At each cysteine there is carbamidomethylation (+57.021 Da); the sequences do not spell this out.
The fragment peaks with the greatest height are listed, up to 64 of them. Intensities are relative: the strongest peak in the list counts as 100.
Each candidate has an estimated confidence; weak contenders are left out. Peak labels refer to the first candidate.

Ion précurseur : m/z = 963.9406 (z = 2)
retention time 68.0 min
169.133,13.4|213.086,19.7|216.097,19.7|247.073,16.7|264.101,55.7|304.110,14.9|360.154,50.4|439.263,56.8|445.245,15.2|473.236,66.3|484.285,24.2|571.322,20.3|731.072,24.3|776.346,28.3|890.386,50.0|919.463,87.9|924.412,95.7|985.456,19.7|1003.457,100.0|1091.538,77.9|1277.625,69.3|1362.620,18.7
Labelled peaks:
y(2)	264.101
y(8)	924.412
b(3)	304.110
b(7)	890.386
b(8)	1003.457
b(11)	1362.620
y(2)-NH3	247.073
b(8)-H2O	985.456
int. PDF	360.154
int. IPDF	473.236
int. K[GG]QI	484.285
int. SK[GG]QI	571.322
Proposed sequence: SSEESK[GG]QIPDFLSTNM
Match confidence: 90%
PTMs: a diglycine remnant of ubiquitin on K6; Monoisotopic mass: 1925.8677 Da; Precursor mass error: -0.5 ppm; Matched intensity: 56%; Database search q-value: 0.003; Protein match: Dedicator of cytokinesis protein 2 (Dock2, Q8C3J5); Position in protein: 1813-1828; Stretches of unproven order: S1-E3, E4-Q7, P9-F11, L12-T14, N15-M16

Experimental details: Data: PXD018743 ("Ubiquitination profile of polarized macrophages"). Origin (species): Mus musculus. Conditions of this sample: material: macrophages; treatment: lipopolysaccharide; extract: K-ε-GG ubiquitin remnant peptide enrichment. The peptides come from proteins digested with trypsin. The instrument was Q Exactive, and the fragmentation method was HCD.